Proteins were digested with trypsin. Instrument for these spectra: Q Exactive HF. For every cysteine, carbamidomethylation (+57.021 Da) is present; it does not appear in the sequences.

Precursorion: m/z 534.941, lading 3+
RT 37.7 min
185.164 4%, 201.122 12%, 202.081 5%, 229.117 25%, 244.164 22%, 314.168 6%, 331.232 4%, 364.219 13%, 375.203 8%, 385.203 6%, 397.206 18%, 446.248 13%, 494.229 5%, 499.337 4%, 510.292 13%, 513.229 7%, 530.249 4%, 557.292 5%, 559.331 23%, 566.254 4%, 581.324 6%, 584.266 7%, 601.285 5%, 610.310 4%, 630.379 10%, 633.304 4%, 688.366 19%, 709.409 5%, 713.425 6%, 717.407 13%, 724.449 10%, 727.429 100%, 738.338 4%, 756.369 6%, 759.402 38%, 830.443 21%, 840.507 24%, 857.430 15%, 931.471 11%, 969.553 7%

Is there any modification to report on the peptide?
Negative.

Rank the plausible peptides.
SNSAGLAATAAELAMPK
ID confidence: confident, 99%

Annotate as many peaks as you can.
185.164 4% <?>, 201.122 12% <?>, 202.081 5% <b2>, 229.117 25% <?>, 244.164 22% <y2>, 314.168 6% <int(AEL)>, 331.232 4% <?>, 364.219 13% <?>, 375.203 8% <y3>, 385.203 6% <int(AAEL)>, 397.206 18% <?>, 446.248 13% <y4>, 494.229 5% <?>, 499.337 4% <?>, 510.292 13% <?>, 513.229 7% <b6-NH3>, 530.249 4% <b6>, 557.292 5% <?>, 559.331 23% <y5>, 566.254 4% <?>, 581.324 6% <?>, 584.266 7% <b7-NH3>, 601.285 5% <b7>, 610.310 4% <?>, 630.379 10% <?>, 633.304 4% <?>, 688.366 19% <y6>, 709.409 5% <?>, 713.425 6% <?>, 717.407 13% <?>, 724.449 10% <?>, 727.429 100% <?>, 738.338 4% <?>, 756.369 6% <?>, 759.402 38% <y7>, 830.443 21% <y8>, 840.507 24% <?>, 857.430 15% <?>, 931.471 11% <y9>, 969.553 7% <?>

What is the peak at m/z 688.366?
At m/z 688.366 the ion is y6, which denotes the last 6 residues (ELAMPK), charge 1+.